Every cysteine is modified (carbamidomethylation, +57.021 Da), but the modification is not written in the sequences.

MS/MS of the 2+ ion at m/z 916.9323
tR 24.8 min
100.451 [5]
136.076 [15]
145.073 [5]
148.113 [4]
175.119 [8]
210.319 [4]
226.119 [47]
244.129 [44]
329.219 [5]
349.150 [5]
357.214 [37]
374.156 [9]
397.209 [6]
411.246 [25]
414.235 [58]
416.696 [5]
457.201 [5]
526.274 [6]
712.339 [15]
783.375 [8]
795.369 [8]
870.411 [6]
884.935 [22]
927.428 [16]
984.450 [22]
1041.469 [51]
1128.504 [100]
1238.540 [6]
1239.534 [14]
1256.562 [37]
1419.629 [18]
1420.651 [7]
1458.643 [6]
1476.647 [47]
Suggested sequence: [Carbamyl]-SLLGYQSGGGSAGEDHVR
Certainty: 90%
Mods: carbamylation on the N-terminus; Calculated mass: 1831.8449 Da; Explained intensity: 89%; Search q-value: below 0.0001; Protein match: Cytochrome P450 20A1 (Cyp20a1, Q8BKE6); Position in protein: 106-123; Organism: Mus musculus
Matched peaks: y1 (175.119); y3 (411.246); y4 (526.274); y6 (712.339); y7 (783.375); y8 (870.411); y9 (927.428); y10 (984.450); y11 (1041.469); y12 (1128.504); y13 (1256.562); y14 (1419.629); y15 (1476.647); y16(2+) (795.369); b2 (244.129); b3 (357.214); b4 (414.235); y13-17 (1239.534); y15-18 (1458.643); b2-18 (226.119); a3 (329.219); internal-GYQ (349.150); imm Y (136.076)

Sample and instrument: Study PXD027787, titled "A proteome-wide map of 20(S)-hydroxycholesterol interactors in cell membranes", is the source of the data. The sample is from Mus musculus. The enzyme used for digestion was trypsin. Fragmentation: HCD.